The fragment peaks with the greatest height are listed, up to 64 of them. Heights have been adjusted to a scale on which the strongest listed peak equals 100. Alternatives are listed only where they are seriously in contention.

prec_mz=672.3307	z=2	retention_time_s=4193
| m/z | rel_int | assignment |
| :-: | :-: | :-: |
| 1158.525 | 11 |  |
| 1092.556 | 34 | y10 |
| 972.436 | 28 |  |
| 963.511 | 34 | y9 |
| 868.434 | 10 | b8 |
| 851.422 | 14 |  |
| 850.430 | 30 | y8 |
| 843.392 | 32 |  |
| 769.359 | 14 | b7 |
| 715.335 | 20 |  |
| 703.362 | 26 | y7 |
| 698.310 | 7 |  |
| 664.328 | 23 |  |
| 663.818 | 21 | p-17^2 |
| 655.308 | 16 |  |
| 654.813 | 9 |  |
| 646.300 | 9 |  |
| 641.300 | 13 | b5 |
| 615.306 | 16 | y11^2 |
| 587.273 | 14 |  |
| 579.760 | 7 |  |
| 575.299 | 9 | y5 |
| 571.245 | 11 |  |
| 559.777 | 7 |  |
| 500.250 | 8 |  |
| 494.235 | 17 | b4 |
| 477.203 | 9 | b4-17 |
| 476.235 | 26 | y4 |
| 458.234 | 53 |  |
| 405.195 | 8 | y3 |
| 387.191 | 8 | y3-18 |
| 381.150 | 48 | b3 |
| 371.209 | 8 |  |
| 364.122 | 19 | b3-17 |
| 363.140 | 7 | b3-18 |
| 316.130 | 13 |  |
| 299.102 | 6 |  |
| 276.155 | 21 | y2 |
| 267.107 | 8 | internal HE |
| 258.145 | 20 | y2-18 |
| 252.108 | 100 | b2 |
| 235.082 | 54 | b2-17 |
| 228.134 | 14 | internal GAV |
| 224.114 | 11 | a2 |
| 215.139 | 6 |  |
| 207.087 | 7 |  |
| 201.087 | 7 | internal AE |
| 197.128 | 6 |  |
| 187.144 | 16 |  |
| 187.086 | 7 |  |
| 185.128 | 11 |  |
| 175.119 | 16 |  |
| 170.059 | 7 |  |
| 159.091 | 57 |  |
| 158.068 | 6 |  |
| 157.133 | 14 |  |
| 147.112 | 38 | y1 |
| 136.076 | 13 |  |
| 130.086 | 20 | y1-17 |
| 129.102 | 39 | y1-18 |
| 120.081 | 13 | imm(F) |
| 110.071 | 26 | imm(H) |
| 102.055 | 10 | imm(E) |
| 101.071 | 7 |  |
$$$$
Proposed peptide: NHELFGAVAEEK [99%]
PTMs: none; Elemental formula: C59H90N16O20; Theoretical neutral mass: 1342.6517 Da; Explained intensity: 61%; Protein match: Small subunit processome component 20 homolog (UTP20, O75691); Residues: 1933-1944; Species: Homo sapiens; Measured neutral mass: 1342.647 Da; Order not shown by the fragments: G6-A7
Likely interfering peptide: LAWEQQEPGER (2+), giving y1 175.12, b2 185.13, b3 371.21, y4 458.23, b4 500.25, y5 587.27, y6 715.34, y7 843.39, y8 972.44

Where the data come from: The sample analysed here came from Homo sapiens. Sample conditions: strain: K562; treatment: none (nuclear proteome); extract: nuclear extract, FASP digest; method: label-free, SAX fractionation; fraction: SAX pH 8. The fragmentation method was HCD.